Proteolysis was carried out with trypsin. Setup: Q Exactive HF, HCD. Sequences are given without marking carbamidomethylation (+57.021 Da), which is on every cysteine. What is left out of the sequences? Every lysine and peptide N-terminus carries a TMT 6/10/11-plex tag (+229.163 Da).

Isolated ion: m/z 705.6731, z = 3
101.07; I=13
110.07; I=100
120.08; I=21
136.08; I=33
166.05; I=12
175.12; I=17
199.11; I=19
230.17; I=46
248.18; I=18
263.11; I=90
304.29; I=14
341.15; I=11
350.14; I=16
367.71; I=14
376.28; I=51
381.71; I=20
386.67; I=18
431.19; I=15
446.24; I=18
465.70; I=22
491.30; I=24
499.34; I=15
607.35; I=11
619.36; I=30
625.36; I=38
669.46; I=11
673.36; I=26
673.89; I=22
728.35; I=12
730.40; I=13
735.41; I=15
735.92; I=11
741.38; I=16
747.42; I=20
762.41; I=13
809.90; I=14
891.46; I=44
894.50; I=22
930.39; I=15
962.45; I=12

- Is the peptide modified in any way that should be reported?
  Yes, the peptide carries oxidation on M15.

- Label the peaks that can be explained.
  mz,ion
166.05,y1 +M(+15.99)
263.11,y2 +P
350.14,y3 +S
625.36,b3 +FFT
762.41,b4 +H
381.71,b4^2+
891.46,b5 +E
446.24,b5^2+
741.38,b10^2+
809.90,b11^2+ +H
199.11,y2-64
607.35,b3-18
341.15,internal PQD
728.35,internal PQDIHH
101.07,Q immonium
110.07,H immonium
120.08,F immonium
230.17,tag ion

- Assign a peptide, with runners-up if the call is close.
  * FFTHEPQDIHHFSPM(+15.99) (confidence 98%)

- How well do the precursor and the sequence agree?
  m/z calculated: 705.6700. Resulting error: +4.3 ppm.